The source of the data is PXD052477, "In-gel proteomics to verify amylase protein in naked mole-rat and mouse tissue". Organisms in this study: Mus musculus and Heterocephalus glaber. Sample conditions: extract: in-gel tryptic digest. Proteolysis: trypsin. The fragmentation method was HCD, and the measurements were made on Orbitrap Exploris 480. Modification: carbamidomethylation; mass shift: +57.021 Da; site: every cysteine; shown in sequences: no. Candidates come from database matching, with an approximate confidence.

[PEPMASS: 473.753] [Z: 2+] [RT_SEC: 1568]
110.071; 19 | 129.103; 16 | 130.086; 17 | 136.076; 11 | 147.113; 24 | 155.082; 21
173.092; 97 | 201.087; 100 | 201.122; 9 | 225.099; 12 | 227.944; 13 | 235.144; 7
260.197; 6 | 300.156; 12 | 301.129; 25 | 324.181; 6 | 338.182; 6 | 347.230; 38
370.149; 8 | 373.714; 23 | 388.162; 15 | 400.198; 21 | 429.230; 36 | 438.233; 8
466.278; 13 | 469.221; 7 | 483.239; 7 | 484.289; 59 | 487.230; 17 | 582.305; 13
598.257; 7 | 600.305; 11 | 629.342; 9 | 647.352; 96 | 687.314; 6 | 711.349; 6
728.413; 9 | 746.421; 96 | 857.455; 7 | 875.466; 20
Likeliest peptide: AEVYHSLK, probability 99%
Chemical formula: C43H67N11O13; Theoretical neutral mass: 945.4920 Da; Matched intensity: 90%; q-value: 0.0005; Protein match: phosphopyruvate hydratase (Eno1, G5C546); Location: 186-193; Species: Heterocephalus glaber; Termini: one end was not made by the enzyme
Peak annotations:
- b(2), 201.087
- a(2), 173.092
- y(6), 746.421
- y(5), 647.352
- y(4), 484.289
- y(3), 347.230
- y(7)-18^2, 429.230
- internal YH, 301.129
- y(1), 147.113
- y(6)^2, 373.714
- internal VYH, 400.198
- y(7), 875.466
- imm. H, 110.071
- y(1)-17, 130.086
- internal VYHS, 487.230
- y(1)-18, 129.103
- internal YHS, 388.162
- y(4)-18, 466.278
- b(3), 300.156
- internal HS, 225.099
- imm. Y, 136.076
- internal SL, 201.122
- y(6)-18, 728.413
- y(5)-18, 629.342
- y(7)^2, 438.233
- internal YHS-18, 370.149
- y(7)-18, 857.455
- y(2), 260.197
- b(6), 687.314
- internal HSL, 338.182
- y(5)^2, 324.181